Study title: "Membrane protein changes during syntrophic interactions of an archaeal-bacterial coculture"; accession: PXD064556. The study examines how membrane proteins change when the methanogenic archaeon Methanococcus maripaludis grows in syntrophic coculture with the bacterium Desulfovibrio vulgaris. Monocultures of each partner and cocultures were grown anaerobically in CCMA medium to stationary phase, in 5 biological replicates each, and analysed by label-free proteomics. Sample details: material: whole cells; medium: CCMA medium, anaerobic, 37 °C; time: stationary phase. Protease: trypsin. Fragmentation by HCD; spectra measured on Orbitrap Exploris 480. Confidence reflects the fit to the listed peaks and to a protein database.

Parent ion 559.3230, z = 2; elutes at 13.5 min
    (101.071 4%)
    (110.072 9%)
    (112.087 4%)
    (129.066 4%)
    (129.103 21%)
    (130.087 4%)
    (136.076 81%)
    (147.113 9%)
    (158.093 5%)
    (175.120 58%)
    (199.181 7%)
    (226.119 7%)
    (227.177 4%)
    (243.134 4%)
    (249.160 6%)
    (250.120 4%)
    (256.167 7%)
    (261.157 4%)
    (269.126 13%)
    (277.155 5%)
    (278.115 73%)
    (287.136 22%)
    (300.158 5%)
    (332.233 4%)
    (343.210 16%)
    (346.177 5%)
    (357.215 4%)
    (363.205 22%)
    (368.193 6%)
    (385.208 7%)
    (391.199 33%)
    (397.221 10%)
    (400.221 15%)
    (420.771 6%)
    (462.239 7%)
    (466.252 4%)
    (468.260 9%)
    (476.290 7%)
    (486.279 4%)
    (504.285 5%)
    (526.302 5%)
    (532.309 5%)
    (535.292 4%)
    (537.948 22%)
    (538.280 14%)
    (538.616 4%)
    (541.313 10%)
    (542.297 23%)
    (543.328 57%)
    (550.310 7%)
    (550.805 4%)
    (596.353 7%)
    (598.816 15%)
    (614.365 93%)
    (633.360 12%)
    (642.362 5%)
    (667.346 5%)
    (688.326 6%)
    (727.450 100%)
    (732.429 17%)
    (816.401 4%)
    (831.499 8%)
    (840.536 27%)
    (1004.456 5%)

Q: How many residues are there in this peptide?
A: It has 11 residues.

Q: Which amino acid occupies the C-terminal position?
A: Lysine (K).

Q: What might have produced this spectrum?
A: GGYLIAPNGKK
Certainty: near certain, 99%

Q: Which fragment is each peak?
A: y1 at 147.113, y3 at 332.233, y5 at 543.328, y6 at 614.365, y7 at 727.450, y8 at 840.536, y8++ at 420.771, b3 at 278.115, b4 at 391.199, b5 at 504.285, y1-H2O at 129.103, y1-NH3 at 130.087, y5-NH3 at 526.302, a3 at 250.120, a4 at 363.205, a5 at 476.290, int(LI-CO) at 199.181, int(LI) at 227.177, int(YL-CO) at 249.160, int(PNG) at 269.126, int(YL) at 277.155, int(PNGK) at 397.221, Y immonium at 136.076

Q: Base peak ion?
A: For m/z 727.450, the assignment is y7: the last 7 residues (IAPNGKK), charge 1+.

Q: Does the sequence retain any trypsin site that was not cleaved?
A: 1 altogether: after K10.